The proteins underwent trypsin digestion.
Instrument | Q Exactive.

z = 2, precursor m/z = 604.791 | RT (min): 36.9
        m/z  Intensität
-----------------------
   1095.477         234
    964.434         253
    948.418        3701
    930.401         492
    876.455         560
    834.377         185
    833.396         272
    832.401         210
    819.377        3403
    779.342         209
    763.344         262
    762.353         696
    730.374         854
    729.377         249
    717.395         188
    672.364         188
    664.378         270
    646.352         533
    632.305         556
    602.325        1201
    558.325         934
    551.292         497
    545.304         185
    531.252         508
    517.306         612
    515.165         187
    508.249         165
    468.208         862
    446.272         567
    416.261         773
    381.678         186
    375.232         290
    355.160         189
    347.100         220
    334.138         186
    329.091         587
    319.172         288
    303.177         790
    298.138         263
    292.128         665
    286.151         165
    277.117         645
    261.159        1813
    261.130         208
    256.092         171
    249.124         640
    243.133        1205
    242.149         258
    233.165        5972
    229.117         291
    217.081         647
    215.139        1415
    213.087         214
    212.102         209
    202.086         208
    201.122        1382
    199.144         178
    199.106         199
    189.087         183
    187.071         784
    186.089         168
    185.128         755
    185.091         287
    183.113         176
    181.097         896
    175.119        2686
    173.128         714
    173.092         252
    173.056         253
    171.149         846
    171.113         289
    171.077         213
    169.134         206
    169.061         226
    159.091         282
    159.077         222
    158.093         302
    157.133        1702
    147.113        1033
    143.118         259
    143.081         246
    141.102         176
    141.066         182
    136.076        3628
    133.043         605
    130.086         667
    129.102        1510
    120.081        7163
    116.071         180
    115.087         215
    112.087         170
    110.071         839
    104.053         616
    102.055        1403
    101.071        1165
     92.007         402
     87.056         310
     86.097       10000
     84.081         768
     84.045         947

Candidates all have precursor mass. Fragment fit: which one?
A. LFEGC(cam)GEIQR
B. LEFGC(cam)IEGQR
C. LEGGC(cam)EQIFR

Best fit: A
The b and y ions that match come to 11 for A, 8 for B and 3 for C.

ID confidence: secure, 99%
Marked peaks: 86.10 (L/I immonium), 120.08 (F immonium), 233.17 (a2), 948.42 (y8), 819.38 (y7), 175.12 (y1), 261.16 (b2), 215.14 (internal EI-CO), 102.06 (E immonium), 243.13 (internal EI), 602.33 (y5), 101.07 (Q immonium), 84.05 (E-H2O immonium), 303.18 (y2), 187.07 (internal EG), 416.26 (y3), 762.35 (y6), 277.12 (internal FE), 249.12 (internal FE-CO), 133.04 (C(cam) immonium), 329.09 (internal EGC(cam)-H2O), 930.40 (y8-H2O), 158.09 (y1-NH3), 242.15 (internal IQ), 1095.48 (y9), 169.06 (internal EG-H2O), 159.08 (internal EG-CO), 347.10 (internal EGC(cam)), 381.68 (y6^2), 334.14 (internal FEG), 545.30 (y4), 112.09 (R-NH3 immonium), 286.15 (y2-NH3)